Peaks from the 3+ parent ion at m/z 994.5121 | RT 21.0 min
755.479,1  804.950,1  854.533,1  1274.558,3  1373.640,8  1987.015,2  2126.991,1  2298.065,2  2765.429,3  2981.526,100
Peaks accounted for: 755.479 y(7); 804.950 y(16)++; 854.533 y(8); 1274.558 b(12); 1373.640 b(13); 2298.065 b(23); 2981.526 p
Best candidate: SQHADAQAQHAEVPVSADDVAVAAIKPQK (0.60)

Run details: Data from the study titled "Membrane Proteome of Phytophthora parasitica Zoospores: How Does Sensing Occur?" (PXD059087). The sample analysed here came from Phytophthora nicotianae. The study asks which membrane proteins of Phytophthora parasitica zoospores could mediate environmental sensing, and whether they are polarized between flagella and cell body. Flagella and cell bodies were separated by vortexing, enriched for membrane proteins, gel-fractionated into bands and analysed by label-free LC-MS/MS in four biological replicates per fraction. Recorded for this sample: material: zoospore flagella membrane fraction; time: zoospore stage; medium: V8 liquid medium, then 2% water agar for 7 days, zoospores released in water; extract: membrane-enriched (Mem-PER), SDS-PAGE gel band in-gel tryptic digest. Protease for the digest: trypsin. Mass spectrometer: timsTOF Pro.